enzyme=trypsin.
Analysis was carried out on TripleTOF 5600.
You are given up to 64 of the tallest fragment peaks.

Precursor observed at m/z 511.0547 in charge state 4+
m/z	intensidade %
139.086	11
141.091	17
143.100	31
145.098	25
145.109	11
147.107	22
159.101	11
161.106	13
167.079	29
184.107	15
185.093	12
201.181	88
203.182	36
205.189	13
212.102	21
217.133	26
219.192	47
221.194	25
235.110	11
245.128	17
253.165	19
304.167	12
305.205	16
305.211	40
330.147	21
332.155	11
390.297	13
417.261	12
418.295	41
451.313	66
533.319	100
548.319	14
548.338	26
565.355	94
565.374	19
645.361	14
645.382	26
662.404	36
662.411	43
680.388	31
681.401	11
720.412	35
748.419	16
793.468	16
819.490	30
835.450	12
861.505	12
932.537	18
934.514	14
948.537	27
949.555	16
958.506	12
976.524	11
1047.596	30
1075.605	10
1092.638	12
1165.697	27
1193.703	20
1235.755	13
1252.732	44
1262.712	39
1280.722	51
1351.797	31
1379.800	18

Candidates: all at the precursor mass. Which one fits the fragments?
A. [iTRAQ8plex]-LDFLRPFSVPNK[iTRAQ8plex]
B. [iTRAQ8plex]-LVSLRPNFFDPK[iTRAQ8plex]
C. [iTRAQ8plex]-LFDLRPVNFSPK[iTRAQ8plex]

It's A: [iTRAQ8plex]-LDFLRPFSVPNK[iTRAQ8plex].

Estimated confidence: very strong, 99%
Assignments:
y(1)	451.31
y(2)	565.36
y(3)	662.41
y(7)	1092.64
y(9)^2	681.40
b(1)	418.30
b(2)	533.32
b(3)	680.39
b(4)	793.47
b(5)	949.56
b(7)	1193.70
b(8)	1280.72
b(9)	1379.80
y(2)-17	548.34
y(3)-17	645.38
y(7)-17	1075.61
b(5)-17	932.54
b(8)-18	1262.71
a(1)	390.30
a(7)	1165.70
a(8)	1252.73
a(9)	1351.80
FLR internal	417.26
tag ion	305.21